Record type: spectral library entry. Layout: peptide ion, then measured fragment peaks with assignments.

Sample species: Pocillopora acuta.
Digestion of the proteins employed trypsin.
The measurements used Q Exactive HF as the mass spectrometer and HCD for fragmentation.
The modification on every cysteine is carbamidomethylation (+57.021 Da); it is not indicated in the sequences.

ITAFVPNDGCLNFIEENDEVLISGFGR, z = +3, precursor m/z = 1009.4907
215.14 119 b2
232.14 138 y2
268.17 270 b3-H2O
286.18 104 b3
320.16 277 internal TAF
327.13 87 internal PND
401.22 108
405.25 228 a4
419.23 434 internal TAFV
433.24 245 b4
436.23 365 y4
504.32 138 a5
514.31 112 b5-H2O
523.26 999 y5
532.31 295 b5
636.35 547 y6
657.27 112 internal PNDGCL
749.43 739 y7
754.28 106
771.31 294
848.50 294 y8
901.34 94
918.37 300
977.55 259 y9
1014.43 100
1031.46 137
1092.57 235 y10
1160.51 95
1206.62 325 y11
1302.61 88 b12
1335.66 326 y12
1446.69 127 y13-H2O
1447.68 160 y13-NH3
1449.68 134 b13
1464.70 637 y13
1518.62 107
1577.78 242 y14
1647.65 98
1724.85 104 y15
1838.90 89 y16
Probability: 0.99